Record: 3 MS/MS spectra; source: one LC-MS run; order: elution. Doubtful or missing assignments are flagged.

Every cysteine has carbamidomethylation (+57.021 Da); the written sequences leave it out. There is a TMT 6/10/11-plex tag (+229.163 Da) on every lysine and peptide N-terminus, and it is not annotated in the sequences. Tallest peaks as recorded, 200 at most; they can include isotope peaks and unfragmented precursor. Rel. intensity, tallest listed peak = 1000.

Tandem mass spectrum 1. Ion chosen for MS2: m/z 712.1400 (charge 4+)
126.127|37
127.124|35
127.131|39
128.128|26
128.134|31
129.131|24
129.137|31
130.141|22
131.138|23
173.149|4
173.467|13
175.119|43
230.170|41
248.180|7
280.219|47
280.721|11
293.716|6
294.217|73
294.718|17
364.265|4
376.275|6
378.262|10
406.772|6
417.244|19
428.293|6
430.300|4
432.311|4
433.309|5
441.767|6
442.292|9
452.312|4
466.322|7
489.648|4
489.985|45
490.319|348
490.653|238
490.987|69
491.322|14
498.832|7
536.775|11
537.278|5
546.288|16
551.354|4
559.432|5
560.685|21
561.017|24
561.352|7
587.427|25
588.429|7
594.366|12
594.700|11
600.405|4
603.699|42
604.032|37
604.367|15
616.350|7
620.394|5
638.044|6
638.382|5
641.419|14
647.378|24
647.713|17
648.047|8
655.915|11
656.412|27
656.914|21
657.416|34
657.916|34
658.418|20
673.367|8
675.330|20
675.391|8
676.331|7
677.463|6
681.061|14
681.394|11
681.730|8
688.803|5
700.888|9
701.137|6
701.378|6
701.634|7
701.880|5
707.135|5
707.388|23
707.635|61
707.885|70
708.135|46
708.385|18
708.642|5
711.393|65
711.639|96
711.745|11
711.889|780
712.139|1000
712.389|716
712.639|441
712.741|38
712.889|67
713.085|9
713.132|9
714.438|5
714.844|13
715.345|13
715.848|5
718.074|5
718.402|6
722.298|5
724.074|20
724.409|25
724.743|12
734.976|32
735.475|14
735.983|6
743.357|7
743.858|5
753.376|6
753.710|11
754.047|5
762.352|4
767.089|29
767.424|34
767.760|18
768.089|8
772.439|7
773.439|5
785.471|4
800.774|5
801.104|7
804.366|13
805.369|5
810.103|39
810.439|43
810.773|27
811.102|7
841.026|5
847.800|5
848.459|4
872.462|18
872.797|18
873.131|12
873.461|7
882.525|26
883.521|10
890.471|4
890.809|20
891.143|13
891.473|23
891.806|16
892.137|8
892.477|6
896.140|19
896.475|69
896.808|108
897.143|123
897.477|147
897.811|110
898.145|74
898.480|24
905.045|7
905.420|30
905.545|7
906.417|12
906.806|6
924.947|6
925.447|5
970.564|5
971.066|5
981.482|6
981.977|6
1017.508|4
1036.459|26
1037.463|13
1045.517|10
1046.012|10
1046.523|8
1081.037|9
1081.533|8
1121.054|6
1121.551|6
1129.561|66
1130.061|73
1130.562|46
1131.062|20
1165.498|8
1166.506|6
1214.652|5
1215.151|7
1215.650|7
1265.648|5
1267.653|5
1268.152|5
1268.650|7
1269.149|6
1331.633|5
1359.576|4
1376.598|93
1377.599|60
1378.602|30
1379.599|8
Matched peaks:
reporter 126.127
reporter 127.124
reporter 127.131
reporter 128.128
reporter 128.134
reporter 129.131
reporter 129.137
reporter 130.141
reporter 131.138
y1+ 175.119
cleaved tag 230.170
b1++ 294.217
b1++ M+1 294.718
b3++ 378.262
b4++ 406.772
y3+ 417.244
b5++ 442.292
b8+++ 490.319
b8+++ M+1 490.653
b8+++ M+2 490.987
b8+++ M+3 491.322
b6++ 498.832
y4+ 546.288
a1+ 559.432
b10+++ 560.685
b10+++ M+1 561.017
b10+++ M+2 561.352
b1+ 587.427
b1+ M+1 588.429
b11+++ 603.699
b11+++ M+1 604.032
b11+++ M+2 604.367
b12+++ 647.378
b12+++ M+1 647.713
b12+++ M+2 648.047
internal ALKD 657.416
internal ALKD M+1 658.418
y5+ 675.330
y5+ M+1 676.331
b7++ 677.463
b13+++ 681.061
b13+++ M+1 681.394
b13+++ M+2 681.730
y11++ 688.803
precursor-H2O++++ 707.388
precursor-NH3++++ 707.635
precursor-NH3++++ M+1 707.885
precursor-NH3++++ M+2 708.135
precursor-NH3++++ M+3 708.385
precursor++++ 711.889
precursor++++ M+1 712.139
precursor++++ M+2 712.389
precursor++++ M+3 712.639
b14+++ 724.074
b14+++ M+1 724.409
b14+++ M+2 724.743
b8++ 734.976
b8++ M+1 735.475
b8++ M+2 735.983
y18+++ 753.376
y18+++ M+1 753.710
y18+++ M+2 754.047
b15+++ 767.089
b15+++ M+1 767.424
b15+++ M+2 767.760
b15+++ M+3 768.089
y6+ 804.366
y6+ M+1 805.369
b16+++ 810.103
b16+++ M+1 810.439
b16+++ M+2 810.773
b16+++ M+3 811.102
b17+++ 847.800
b18+++ 890.809
b18+++ M+1 891.143
b18+++ M+2 891.473
b18+++ M+3 891.806
b11++ 905.045
y7+ 905.420
b11++ M+1 905.545
y7+ M+1 906.417
y13++ 924.947
y13++ M+1 925.447
b12++ 970.564
b12++ M+1 971.066
y14++ 981.482
y14++ M+1 981.977
y8+ 1036.459
y8+ M+1 1037.463
y16++ 1045.517
y16++ M+1 1046.012
y17++ 1081.037
y17++ M+1 1081.533
y18-NH3++ 1121.054
y18-NH3++ M+1 1121.551
y18++ 1129.561
y18++ M+1 1130.061
y18++ M+2 1130.562
y18++ M+3 1131.062
y9+ 1165.498
y9+ M+1 1166.506
b16++ 1214.652
b16++ M+1 1215.151
b16++ M+2 1215.650
y11-NH3+ 1359.576
y11+ 1376.598
y11+ M+1 1377.599
y11+ M+2 1378.602
y11+ M+3 1379.599
Possible peptides: {"KPAGALKDPNEMTEEELER at M+1": 0.99}
Calculated monoisotopic mass: 2843.5307 Da
Matched intensity: 78%
Bonds covered: 17 of 18
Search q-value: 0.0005
Organism: Chaetomium thermophilum

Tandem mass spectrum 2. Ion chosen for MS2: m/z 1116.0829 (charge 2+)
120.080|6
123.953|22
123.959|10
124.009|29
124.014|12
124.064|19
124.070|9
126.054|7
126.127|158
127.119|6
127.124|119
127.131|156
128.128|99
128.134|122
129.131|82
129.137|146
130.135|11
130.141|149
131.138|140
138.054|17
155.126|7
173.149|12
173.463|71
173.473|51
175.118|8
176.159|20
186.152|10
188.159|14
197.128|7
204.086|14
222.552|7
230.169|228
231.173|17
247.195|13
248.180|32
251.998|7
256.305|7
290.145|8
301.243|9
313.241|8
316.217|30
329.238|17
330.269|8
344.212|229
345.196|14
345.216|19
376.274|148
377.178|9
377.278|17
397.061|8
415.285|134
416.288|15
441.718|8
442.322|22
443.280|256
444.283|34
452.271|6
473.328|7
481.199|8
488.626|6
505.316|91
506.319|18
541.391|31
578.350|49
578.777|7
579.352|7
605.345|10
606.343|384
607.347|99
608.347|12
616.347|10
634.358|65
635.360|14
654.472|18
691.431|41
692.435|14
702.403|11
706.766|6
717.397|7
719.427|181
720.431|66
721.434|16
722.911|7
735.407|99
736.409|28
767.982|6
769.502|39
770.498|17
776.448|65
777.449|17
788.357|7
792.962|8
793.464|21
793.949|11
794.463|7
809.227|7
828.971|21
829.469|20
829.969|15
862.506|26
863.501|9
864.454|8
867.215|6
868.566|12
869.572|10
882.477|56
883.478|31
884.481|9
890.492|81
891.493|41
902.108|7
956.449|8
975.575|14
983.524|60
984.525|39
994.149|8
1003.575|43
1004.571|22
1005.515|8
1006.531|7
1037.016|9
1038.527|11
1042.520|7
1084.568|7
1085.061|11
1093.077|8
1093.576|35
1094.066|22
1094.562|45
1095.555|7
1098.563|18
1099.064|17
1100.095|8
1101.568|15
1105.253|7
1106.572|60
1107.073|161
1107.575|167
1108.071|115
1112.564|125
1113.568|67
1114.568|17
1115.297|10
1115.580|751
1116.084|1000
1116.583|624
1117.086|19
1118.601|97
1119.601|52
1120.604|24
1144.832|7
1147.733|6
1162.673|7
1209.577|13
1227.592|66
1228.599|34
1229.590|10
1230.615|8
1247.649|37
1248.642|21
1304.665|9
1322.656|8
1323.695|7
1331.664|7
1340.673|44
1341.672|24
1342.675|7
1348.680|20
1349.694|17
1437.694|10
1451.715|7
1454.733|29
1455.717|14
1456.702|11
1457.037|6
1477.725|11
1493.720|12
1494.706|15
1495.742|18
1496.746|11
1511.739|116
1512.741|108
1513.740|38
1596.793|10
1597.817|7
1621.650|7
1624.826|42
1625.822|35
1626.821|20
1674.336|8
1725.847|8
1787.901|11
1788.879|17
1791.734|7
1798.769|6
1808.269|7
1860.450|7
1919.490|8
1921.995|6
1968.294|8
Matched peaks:
immonium F 120.080
reporter 126.127
reporter 127.119
reporter 127.124
reporter 127.131
reporter 128.128
reporter 128.134
reporter 129.131
reporter 129.137
reporter 130.135
reporter 130.141
reporter 131.138
cleaved tag 230.169
cleaved tag M+1 231.173
a1+ 316.217
b1+ 344.212
b1+ M+1 345.216
y1+ 376.274
y1+ M+1 377.278
a2+ 415.285
a2+ M+1 416.288
b2+ 443.280
b2+ M+1 444.283
y2+ 505.316
y2+ M+1 506.319
a3+ 578.350
a3+ M+1 579.352
b3+ 606.343
b3+ M+1 607.347
b3+ M+2 608.347
y3-H2O+ 616.347
y3+ 634.358
y3+ M+1 635.360
a4+ 691.431
a4+ M+1 692.435
b4-NH3+ 702.403
y4-H2O+ 717.397
b4+ 719.427
b4+ M+1 720.431
b4+ M+2 721.434
y4+ 735.407
y4+ M+1 736.409
b5+ 776.448
b5+ M+1 777.449
y5+ 882.477
y5+ M+1 883.478
y5+ M+2 884.481
b6+ 890.492
b6+ M+1 891.493
a7+ 975.575
y6+ 983.524
y6+ M+1 984.525
b7+ 1003.575
b7+ M+1 1004.571
y7-H2O+ 1094.562
b8-NH3+ 1101.568
precursor-H2O++ 1106.572
precursor-NH3++ 1107.073
precursor-NH3++ M+1 1107.575
precursor-NH3++ M+2 1108.071
y7+ 1112.564
y7+ M+1 1113.568
y7+ M+2 1114.568
precursor++ 1115.580
precursor++ M+1 1116.084
precursor++ M+2 1116.583
precursor++ M+3 1117.086
b8+ 1118.601
b8+ M+1 1119.601
b8+ M+2 1120.604
y8-H2O+ 1209.577
y8+ 1227.592
y8+ M+1 1228.599
b9-NH3+ 1230.615
b9+ 1247.649
b9+ M+1 1248.642
y9-H2O+ 1322.656
b10-NH3+ 1331.664
y9+ 1340.673
y9+ M+1 1341.672
y9+ M+2 1342.675
b10+ 1348.680
b10+ M+1 1349.694
y10-NH3+ 1437.694
y11-H2O+ 1493.720
y11-NH3+ 1494.706
y11+ 1511.739
y11+ M+1 1512.741
y11+ M+2 1513.740
b12+ 1596.793
y12+ 1624.826
y12+ M+1 1625.822
y12+ M+2 1626.821
b13+ 1725.847
Possible peptides: {"NVYIGNLDETFTEEK at M+1": 0.99}
Calculated monoisotopic mass: 2229.1571 Da
Matched intensity: 86%
Bonds covered: 14 of 14
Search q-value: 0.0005
Organism: Chaetomium thermophilum

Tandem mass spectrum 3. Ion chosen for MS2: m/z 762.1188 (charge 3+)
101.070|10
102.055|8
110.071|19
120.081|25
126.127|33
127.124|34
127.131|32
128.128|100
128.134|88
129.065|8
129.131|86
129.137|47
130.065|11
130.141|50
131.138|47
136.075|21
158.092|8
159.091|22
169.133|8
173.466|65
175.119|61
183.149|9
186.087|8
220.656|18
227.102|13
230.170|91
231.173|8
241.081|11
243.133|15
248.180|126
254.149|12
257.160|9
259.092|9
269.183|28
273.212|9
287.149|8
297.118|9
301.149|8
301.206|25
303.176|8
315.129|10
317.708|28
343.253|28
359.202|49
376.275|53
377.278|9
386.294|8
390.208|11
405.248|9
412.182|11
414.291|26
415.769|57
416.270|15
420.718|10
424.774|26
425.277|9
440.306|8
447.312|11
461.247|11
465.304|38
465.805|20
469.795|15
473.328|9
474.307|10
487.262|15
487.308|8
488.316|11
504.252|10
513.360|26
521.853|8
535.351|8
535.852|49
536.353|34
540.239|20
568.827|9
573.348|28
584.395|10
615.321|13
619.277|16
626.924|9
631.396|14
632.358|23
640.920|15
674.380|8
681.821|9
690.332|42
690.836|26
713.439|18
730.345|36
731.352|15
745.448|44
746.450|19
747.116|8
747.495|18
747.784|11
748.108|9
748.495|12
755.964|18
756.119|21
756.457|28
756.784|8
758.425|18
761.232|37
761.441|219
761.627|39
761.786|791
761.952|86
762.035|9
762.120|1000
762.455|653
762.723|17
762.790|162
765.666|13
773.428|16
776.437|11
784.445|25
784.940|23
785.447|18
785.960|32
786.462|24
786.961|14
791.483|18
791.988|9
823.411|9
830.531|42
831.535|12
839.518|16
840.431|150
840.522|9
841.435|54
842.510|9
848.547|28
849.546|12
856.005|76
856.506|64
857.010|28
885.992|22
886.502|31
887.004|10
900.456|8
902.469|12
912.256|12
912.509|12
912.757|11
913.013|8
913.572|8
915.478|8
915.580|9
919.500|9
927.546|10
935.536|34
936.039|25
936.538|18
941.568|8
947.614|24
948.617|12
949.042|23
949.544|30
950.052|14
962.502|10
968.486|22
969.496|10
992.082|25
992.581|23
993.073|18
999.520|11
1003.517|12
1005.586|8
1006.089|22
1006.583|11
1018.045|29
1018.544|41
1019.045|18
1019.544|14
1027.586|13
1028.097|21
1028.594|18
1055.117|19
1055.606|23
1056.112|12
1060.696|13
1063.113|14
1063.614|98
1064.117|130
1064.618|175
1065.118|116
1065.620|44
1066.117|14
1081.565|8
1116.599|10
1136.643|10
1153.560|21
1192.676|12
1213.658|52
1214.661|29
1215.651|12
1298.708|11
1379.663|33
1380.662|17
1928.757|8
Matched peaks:
immonium E 102.055
reporter 126.127
reporter 127.124
reporter 127.131
reporter 128.128
reporter 128.134
reporter 129.131
reporter 129.137
reporter 130.141
reporter 131.138
y1-NH3+ 158.092
immonium W 159.091
y1+ 175.119
cleaved tag 230.170
cleaved tag M+1 231.173
y2-NH3+ 257.160
a1+ 273.212
b1+ 301.206
a2+ 386.294
b2+ 414.291
b3+ 513.360
b6++ 535.852
b6++ M+1 536.353
y4+ 573.348
b4+ 584.395
b8++ 640.920
b5+ 713.439
b10++ 755.964
precursor+++ 761.786
precursor+++ M+1 762.120
precursor+++ M+2 762.455
precursor+++ M+3 762.790
y6+ 773.428
y11++ 785.960
y11++ M+1 786.462
y11++ M+2 786.961
b11++ 791.483
b11++ M+1 791.988
b12++ 856.005
b12++ M+1 856.506
b12++ M+2 857.010
y13++ 885.992
y13++ M+1 886.502
y13++ M+2 887.004
y7+ 902.469
y14++ 935.536
y14++ M+1 936.039
y14++ M+2 936.538
b13++ 949.042
b13++ M+1 949.544
b13++ M+2 950.052
y15++ 992.082
y15++ M+1 992.581
y8+ 1003.517
b14++ 1005.586
b14++ M+1 1006.089
b14++ M+2 1006.583
b15++ 1055.117
y9+ 1116.599
y10+ 1213.658
y10+ M+1 1214.661
Possible peptides: {"ALVAEKPLTEAQ(deam)WLVR at M+1": 0.80}

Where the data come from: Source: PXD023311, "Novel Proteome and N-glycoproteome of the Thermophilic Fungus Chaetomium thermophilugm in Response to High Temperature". Sample: Thermochaetoides thermophila. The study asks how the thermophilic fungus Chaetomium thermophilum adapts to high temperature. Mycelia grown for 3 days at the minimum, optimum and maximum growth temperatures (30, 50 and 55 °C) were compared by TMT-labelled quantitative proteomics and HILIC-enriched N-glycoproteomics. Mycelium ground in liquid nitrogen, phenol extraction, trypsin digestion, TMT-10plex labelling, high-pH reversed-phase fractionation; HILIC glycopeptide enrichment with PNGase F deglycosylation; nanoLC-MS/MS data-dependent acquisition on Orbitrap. Conditions of this sample: strain: CGMCC 3.17990; material: mycelium; medium: CCM medium; time: 3 days growth; temperature: 30, 50 and 55 °C mixed in one TMT set; fraction: 9. Peptides were generated by digestion with trypsin. Mass spectrometer Q Exactive Plus, fragmentation HCD.